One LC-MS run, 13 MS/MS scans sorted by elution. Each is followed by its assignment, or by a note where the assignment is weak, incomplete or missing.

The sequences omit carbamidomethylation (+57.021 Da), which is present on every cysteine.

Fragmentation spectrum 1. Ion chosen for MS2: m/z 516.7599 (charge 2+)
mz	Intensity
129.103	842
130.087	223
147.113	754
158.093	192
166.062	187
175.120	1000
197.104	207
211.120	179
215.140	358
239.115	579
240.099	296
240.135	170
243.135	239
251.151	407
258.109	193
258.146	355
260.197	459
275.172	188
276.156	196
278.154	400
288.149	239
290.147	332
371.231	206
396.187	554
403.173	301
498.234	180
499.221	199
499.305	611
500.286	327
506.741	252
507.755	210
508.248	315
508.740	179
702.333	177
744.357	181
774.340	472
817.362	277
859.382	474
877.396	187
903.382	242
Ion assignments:
m/z 129.103: y1-H2O
m/z 130.087: y1-NH3
m/z 147.113: y1
m/z 197.104: a2
m/z 507.755: prec-H2O++
m/z 508.248: prec-NH3++
Potential peptides:
  HSGYKPTDK | very low, 35%
  something unlisted | medium, 65%

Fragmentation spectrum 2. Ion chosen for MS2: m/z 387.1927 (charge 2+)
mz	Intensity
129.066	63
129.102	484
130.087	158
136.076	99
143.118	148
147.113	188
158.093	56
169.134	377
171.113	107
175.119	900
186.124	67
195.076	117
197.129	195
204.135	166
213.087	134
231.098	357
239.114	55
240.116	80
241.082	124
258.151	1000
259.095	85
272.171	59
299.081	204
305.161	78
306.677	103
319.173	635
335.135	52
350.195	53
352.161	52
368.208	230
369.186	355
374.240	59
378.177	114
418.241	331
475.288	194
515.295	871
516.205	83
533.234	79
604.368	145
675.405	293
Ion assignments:
m/z 158.093: y1-NH3
m/z 169.134: PV-CO internal
m/z 175.119: y1
m/z 197.129: PV internal
m/z 231.098: a2
m/z 241.082: b2-H2O
m/z 258.151: y5++
m/z 259.095: b2
m/z 319.173: y3
m/z 418.241: y4
m/z 515.295: y5
Potential peptides:
  EEPVGSR | medium, 70%
  something unlisted | very low, 30%

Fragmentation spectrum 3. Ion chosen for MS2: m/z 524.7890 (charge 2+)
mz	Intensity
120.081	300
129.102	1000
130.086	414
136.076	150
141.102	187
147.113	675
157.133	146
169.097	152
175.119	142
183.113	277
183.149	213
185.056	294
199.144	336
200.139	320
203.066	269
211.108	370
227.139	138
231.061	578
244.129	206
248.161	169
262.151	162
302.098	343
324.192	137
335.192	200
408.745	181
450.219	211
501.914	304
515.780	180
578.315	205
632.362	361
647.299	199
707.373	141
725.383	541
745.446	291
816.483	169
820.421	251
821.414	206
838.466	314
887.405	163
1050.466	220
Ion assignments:
m/z 129.102: y1-H2O
m/z 130.086: y1-NH3
m/z 147.113: y1
m/z 183.113: b2-H2O
m/z 248.161: y2
m/z 515.780: prec-H2O++
Potential peptides:
  SILLDMQTK | low, 40%
  DSVTIVWTK | very low, 5%
  something unlisted | low, 55%
Probably co-isolated: DDALDKIEK, 2+, precursor 523.77. Ions: b2 231.061, b3 302.098, y5 632.362, y6 745.446, y7 816.483

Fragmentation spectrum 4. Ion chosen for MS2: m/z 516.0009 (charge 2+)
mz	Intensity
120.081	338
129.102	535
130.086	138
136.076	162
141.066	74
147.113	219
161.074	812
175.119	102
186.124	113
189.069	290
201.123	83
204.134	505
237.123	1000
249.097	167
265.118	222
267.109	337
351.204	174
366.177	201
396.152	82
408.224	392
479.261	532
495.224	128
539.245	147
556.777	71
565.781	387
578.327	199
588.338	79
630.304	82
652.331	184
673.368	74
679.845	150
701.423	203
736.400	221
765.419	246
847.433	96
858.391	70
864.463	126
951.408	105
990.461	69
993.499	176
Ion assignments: none made
Potential peptides: no confident match
Seems to contain ions of: GMVEHEQGTVAGFGK, 3+, precursor 516.25. Ions: y1 147.113, b2 189.069, y2 204.134, y3 351.204, y4 408.224, y5 479.261, y6 578.327, y8 736.400, y9 864.463, y10 993.499

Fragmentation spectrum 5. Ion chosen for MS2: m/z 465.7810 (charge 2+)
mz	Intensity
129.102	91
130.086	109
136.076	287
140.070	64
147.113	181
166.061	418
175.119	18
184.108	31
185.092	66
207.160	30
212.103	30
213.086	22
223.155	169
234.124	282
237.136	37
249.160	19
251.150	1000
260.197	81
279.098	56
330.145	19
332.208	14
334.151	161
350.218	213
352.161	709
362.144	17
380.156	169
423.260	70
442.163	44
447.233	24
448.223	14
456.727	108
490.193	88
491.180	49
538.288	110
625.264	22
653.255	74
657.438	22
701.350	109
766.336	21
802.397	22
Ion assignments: none made
Potential peptides: unidentified

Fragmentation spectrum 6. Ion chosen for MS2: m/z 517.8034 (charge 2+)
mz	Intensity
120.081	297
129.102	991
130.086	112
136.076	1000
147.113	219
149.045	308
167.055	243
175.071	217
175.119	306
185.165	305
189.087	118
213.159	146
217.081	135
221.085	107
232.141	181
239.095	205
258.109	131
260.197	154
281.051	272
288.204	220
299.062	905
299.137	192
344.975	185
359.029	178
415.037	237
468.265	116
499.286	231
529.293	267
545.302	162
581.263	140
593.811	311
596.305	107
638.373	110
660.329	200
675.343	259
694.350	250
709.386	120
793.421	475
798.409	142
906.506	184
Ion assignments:
m/z 120.081: Imm-F
m/z 175.119: y1
m/z 232.141: y2
m/z 581.263: y5
m/z 694.350: y6
m/z 793.421: y7
m/z 906.506: y8
Potential peptides:
  KLVLFSDGR | fairly high, 95%
Bonds covered: 6 of 8
Taxon: Dicentrarchus labrax

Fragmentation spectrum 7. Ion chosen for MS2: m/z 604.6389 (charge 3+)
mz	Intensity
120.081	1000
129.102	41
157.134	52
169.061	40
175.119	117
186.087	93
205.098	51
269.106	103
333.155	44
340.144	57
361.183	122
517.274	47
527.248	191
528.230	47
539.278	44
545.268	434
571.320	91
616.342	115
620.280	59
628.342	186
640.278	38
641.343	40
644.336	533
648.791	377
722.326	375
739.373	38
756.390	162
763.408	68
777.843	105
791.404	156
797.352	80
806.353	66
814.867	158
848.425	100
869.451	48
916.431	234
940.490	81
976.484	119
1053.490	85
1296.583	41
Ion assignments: none made
Potential peptides: not identified

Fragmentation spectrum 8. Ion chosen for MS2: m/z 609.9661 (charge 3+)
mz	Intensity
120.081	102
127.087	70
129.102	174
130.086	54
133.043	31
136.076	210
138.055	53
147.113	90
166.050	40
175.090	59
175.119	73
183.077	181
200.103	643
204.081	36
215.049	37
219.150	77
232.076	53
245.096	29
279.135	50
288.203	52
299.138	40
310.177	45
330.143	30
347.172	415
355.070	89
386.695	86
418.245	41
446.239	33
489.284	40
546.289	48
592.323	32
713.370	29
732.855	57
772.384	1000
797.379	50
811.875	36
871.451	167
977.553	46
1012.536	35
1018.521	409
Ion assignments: none made
Potential peptides: unidentified
Seems to contain ions of: AQFVPEEEIR, 2+, precursor 609.31. Ions: y1 175.119, b2 200.103, y2 288.203, b3 347.172, b4 446.239, y4 546.289, y6 772.384, y7 871.451, y8 1018.521

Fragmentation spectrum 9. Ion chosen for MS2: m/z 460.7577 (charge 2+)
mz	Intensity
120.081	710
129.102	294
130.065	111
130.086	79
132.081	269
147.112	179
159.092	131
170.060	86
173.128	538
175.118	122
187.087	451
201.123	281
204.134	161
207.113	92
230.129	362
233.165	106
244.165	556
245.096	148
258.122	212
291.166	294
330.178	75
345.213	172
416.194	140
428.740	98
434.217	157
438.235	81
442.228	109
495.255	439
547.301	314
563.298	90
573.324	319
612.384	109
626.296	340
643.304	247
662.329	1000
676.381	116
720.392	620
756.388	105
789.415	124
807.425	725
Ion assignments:
m/z 120.081: Imm-F
m/z 129.102: y1-H2O
m/z 130.086: y1-NH3
m/z 147.112: y1
m/z 173.128: a2
m/z 201.123: b2
m/z 244.165: y2
m/z 330.178: b3-H2O
m/z 345.213: y3
m/z 442.228: y4-H2O
m/z 573.324: y5
m/z 720.392: y6
m/z 756.388: b7-H2O
m/z 789.415: y7-H2O
m/z 807.425: y7
Potential peptides:
  LSFIDTPK | fairly high, 95%
Bonds covered: 6 of 7
Probably co-isolated: GDKGDLGLMGFSGK, 3+, precursor 461.23. Ions: y2 204.134, y3 291.166, y4 438.235, y5 495.255, y6 626.296, b7 643.304

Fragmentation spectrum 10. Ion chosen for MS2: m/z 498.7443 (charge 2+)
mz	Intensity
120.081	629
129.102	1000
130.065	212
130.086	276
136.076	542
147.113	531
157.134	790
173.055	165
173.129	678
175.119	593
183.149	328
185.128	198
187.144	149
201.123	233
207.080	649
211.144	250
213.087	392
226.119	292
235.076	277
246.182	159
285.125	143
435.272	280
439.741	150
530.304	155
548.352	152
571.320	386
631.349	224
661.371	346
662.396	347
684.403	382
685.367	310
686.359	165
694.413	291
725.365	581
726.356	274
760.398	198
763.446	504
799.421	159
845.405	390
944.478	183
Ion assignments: none made
Potential peptides: not identified

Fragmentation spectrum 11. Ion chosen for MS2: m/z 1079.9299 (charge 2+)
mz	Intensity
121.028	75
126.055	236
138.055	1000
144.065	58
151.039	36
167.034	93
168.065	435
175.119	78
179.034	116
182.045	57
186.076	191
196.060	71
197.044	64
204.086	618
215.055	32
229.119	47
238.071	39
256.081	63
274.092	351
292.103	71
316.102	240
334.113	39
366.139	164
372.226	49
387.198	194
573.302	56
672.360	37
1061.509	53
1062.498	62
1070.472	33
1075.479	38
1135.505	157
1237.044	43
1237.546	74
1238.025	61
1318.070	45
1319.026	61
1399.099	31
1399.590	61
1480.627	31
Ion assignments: none made
Potential peptides: no peptide assigned

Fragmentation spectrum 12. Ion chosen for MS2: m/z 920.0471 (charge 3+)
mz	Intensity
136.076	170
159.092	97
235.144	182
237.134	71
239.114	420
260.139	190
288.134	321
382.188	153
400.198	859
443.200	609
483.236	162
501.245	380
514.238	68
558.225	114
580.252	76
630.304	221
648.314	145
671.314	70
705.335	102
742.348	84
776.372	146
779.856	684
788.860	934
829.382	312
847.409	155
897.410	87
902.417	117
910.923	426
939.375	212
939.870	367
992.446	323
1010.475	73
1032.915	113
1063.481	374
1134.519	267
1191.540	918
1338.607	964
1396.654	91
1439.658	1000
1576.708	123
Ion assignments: none made
Potential peptides: unidentified

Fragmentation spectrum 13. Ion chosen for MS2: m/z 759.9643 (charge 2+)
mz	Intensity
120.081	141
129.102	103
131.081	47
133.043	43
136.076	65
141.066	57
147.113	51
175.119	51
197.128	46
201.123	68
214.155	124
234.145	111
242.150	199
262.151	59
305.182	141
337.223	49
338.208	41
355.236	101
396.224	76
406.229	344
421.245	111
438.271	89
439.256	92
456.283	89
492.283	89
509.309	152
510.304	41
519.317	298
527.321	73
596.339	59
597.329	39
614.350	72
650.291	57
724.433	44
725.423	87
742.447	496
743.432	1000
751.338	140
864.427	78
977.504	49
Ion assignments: none made
Potential peptides: no reliable match

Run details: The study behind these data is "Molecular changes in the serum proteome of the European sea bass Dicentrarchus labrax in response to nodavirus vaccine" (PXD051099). The sample analysed here came from Dicentrarchus labrax. Conditions of this sample: material: blood serum. The proteins underwent trypsin digestion. Measurements were performed with Orbitrap Exploris 480 as the instrument.